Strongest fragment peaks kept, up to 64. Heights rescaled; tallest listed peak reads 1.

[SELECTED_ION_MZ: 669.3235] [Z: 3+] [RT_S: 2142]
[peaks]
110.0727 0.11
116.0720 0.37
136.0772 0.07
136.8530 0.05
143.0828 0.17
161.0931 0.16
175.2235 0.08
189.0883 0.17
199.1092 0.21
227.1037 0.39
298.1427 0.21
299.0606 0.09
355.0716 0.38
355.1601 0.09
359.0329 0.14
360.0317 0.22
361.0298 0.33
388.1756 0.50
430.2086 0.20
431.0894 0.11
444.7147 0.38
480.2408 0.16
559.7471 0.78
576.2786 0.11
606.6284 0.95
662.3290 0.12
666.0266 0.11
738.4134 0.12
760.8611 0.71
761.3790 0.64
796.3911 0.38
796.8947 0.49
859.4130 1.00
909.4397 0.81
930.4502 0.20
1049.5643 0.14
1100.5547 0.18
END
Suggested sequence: STPEAPGEHGLAPWEQGSR [0.90]
Mods: none; Chemical formula: C86H128N26O30; Precursor mass error: +9.8 ppm; Protein's organism: Homo sapiens; Stretches of unproven order: S1-T2, P3-E4, A5-H9, G10-L11, P13-W14, E15-R19
Annotation:
y(7): 859.4130
y(17)+++: 606.6284
y(17)++: 909.4397
y(15)++ iso1: 796.8947
y(15)++: 796.3911
int PEA: 298.1427
y(8): 930.4502
y(7)++: 430.2086
y(10): 1100.5547
b(2): 189.0883
a(2): 161.0931
y(5): 576.2786
Imm-H: 110.0727

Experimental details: The sample was taken from Homo sapiens. Fragmented using HCD.